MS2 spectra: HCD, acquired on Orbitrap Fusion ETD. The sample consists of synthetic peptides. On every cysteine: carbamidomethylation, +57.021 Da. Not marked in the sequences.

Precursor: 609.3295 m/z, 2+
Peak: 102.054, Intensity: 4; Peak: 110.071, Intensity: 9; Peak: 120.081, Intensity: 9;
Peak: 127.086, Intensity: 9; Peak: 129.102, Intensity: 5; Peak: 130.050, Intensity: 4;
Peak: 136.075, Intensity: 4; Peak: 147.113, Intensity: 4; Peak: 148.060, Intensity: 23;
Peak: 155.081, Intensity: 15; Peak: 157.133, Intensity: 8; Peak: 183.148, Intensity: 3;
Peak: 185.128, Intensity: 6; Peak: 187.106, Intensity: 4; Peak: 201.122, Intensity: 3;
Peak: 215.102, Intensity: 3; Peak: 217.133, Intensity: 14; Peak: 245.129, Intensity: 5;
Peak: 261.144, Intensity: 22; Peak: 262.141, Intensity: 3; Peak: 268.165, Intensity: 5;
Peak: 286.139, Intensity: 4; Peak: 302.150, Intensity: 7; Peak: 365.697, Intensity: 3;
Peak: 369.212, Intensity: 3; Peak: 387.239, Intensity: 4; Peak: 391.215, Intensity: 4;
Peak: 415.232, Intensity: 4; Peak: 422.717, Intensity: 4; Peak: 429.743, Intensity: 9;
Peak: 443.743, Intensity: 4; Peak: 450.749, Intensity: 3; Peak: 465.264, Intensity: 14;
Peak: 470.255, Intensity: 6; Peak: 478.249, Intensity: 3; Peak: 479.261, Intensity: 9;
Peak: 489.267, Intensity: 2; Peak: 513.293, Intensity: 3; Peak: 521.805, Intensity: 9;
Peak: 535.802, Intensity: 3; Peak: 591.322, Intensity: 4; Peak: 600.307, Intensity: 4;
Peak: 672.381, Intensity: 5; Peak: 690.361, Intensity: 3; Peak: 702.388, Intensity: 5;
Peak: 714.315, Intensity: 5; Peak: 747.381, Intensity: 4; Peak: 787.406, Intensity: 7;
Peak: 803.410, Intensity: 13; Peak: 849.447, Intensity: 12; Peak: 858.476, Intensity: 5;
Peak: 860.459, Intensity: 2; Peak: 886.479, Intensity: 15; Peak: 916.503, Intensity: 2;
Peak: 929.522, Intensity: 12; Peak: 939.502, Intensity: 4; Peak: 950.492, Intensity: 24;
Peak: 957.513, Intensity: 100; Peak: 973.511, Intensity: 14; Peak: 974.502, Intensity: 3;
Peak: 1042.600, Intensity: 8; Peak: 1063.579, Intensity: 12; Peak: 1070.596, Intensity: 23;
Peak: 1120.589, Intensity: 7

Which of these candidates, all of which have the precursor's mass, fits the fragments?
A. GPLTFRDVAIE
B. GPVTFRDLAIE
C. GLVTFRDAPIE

A, namely GPLTFRDVAIE. Matched b and y ions per candidate: 16 for A, 10 for B and 7 for C.

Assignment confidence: 99%
Fragment matches:
102.054: immonium E
120.081: immonium F
127.086: a2
130.050: y1-H2O
148.060: y1
155.081: b2
157.133: int. AI-CO
185.128: int. AI
187.106: int. DV-CO
215.102: int. DV
261.144: y2
268.165: b3
286.139: int. DVA
369.212: b4
443.743: b8++
470.255: b9-H2O++
479.261: b9++
535.802: b10++
672.381: b6
787.406: b7
849.447: y7
858.476: a8
886.479: b8
929.522: a9
939.502: b9-H2O
950.492: y8
957.513: b9
1042.600: a10
1063.579: y9
1070.596: b10